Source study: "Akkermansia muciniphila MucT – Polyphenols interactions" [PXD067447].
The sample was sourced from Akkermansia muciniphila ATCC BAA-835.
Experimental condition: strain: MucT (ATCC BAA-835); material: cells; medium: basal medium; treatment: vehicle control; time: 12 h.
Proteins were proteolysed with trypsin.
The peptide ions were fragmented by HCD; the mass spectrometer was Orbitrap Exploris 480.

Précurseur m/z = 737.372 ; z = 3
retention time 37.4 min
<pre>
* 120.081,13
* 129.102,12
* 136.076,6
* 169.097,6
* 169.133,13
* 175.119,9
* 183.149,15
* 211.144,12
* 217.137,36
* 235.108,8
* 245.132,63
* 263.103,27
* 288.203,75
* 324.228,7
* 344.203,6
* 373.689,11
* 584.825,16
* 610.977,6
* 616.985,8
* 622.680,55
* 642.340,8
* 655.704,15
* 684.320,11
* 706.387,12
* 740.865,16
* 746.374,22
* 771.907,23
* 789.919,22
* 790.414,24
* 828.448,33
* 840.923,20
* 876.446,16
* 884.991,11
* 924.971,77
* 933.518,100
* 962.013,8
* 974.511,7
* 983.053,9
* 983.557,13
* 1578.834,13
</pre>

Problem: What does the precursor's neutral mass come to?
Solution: 2209.094 Da, obtained as 3 × (m/z − 1.00728).

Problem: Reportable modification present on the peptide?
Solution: No, none to report.

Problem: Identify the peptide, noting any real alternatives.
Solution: FDVPATVLTIEYDPNRTCR
Chance of being right: 99%

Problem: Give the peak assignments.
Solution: 175.119 -> y1 | 746.374 -> y6 | 373.689 -> y6(2+) | 684.320 -> y11(2+) | 740.865 -> y12(2+) | 790.414 -> y13(2+) | 840.923 -> y14(2+) | 876.446 -> y15(2+) | 924.971 -> y16(2+) | 616.985 -> y16(3+) | 974.511 -> y17(2+) | 263.103 -> b2 | 235.108 -> a2 | 120.081 -> F immonium | 136.076 -> Y immonium